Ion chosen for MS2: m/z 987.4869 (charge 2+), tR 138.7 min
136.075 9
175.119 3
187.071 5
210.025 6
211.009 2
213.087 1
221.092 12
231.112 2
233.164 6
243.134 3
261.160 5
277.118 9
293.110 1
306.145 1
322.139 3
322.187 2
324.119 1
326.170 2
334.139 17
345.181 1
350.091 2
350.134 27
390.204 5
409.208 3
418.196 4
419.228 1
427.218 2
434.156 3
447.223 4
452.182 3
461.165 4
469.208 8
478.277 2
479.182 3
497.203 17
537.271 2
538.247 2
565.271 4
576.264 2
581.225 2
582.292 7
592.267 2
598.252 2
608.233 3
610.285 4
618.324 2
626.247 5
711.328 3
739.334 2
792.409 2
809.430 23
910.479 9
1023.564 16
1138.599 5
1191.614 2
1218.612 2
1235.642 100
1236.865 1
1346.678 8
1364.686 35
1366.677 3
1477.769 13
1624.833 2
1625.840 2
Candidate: YGEFIEPDLTPFSGVFR
Estimated confidence: very strong, 99%
Molecular formula: C94H132N20O27
Monoisotopic mass: 1972.9571 Da
Mass error: +1.1 ppm
Intensity explained: 83%
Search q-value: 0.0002
Order taken from the database: Y1-G2, P7-D8, P11-S13, G14-V15
Peaks accounted for:
ion	m/z
y11	1235.642
y12	1364.686
b3	350.134
y7	809.430
b4	497.203
int(GEF)	334.139
y9	1023.564
y13	1477.769
b2	221.092
imm. Y	136.075
int(EF)	277.118
y8	910.479
a4	469.208
y12-H2O	1346.678
a5	582.292
int(FI-CO)	233.164
int(GE)	187.071
int(FI)	261.160
int(EFI)	390.204
int(GEFI)	447.223
b5	610.285
y1	175.119
int(IE)	243.134
a3	322.139
y4	478.277
y14 M+1	1625.840
b6	739.334
y11-NH3	1218.612
y2	322.187
y11^2+	618.324
int(PDLT)	427.218
y14	1624.833
y7-NH3	792.409
int(PDL)	326.170
int(PD)	213.087

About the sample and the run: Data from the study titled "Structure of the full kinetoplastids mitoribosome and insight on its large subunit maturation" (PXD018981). The study's record names Leishmania tarentolae and Trypanosoma cruzi cruzi. For digestion, trypsin was used. Measured on Q Exactive.